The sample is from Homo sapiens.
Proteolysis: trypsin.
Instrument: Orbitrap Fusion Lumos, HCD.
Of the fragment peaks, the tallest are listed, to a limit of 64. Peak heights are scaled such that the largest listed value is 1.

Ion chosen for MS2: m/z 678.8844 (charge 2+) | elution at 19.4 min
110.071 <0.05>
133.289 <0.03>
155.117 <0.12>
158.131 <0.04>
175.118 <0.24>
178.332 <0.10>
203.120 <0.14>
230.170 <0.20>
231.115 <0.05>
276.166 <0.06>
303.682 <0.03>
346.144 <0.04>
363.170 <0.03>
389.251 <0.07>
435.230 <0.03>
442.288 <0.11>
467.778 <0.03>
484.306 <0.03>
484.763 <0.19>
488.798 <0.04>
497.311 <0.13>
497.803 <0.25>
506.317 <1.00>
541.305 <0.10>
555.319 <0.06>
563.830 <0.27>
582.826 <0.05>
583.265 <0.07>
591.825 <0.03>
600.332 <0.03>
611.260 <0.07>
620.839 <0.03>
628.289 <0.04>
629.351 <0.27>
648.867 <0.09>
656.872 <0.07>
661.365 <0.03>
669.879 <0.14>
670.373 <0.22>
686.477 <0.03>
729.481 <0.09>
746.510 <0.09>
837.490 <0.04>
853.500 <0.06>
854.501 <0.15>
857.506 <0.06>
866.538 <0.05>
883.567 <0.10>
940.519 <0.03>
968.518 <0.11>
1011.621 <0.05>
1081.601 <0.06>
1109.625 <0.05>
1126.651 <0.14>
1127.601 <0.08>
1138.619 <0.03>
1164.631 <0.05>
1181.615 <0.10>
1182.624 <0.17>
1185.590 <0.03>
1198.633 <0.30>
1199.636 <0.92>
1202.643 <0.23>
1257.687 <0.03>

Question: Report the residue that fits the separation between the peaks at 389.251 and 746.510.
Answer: The gap comes to 357.259. The residue that fits is lysine (K) with a TMT 6/10/11-plex tag, residue mass 357.258.

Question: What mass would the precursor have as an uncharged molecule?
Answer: 1355.754 Da, from (m/z − 1.00728) × 2.

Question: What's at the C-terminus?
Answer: It is arginine (R).

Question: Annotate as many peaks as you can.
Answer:
175.118 → y1
276.166 → y2
389.251 → y3
746.510 → y4
883.567 → y5
442.288 → y5²⁺
1011.621 → y6
506.317 → y6²⁺
1126.651 → y7
563.830 → y7²⁺
1257.687 → y8
629.351 → y8²⁺
231.115 → b2
346.144 → b3
611.260 → b5
968.518 → b6
484.763 → b6²⁺
1081.601 → b7
541.305 → b7²⁺
591.825 → b8²⁺
729.481 → y4-NH3
866.538 → y5-NH3
497.311 → y6-H2O²⁺
497.803 → y6-NH3²⁺
1109.625 → y7-NH3
555.319 → y7-NH3²⁺
620.839 → y8-NH3²⁺
1164.631 → b8-H2O
582.826 → b8-H2O²⁺
203.120 → a2
583.265 → a5
940.519 → a6
669.879 → prec-H2O²⁺
670.373 → prec-NH3²⁺
110.071 → Imm-H
230.170 → whole tag

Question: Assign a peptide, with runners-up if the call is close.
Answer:
1. VMDQHK(tmt)LTR | 99%